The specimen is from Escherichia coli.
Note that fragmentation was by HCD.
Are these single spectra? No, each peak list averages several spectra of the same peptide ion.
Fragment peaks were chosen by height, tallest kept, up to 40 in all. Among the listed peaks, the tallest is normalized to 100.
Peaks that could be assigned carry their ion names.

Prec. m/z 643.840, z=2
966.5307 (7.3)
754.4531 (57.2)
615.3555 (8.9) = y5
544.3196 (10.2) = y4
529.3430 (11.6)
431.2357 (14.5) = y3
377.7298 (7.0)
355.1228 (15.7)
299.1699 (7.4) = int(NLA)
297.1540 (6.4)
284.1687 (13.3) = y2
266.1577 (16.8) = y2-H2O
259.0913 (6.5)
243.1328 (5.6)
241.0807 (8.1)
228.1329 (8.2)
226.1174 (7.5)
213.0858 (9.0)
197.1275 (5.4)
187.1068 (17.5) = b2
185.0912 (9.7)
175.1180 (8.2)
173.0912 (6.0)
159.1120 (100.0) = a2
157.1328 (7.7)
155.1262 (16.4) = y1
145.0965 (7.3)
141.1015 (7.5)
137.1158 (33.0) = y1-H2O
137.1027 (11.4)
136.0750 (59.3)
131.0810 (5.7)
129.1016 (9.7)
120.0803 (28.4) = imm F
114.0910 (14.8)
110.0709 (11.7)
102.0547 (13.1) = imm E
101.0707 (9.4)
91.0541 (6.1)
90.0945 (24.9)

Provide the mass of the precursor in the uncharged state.
The expression (m/z − 1.00728) × 2 evaluates to 1285.665 Da.

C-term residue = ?
K = lysine.

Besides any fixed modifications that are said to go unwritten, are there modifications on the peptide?
Yes. To report: a heavy SILAC label on K11.

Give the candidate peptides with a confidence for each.
SVEENLALFEK(+8) (high)

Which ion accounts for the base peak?
m/z 159.1120 corresponds to a2, i.e. the first 2 residues (SV), charge 1+, minus CO.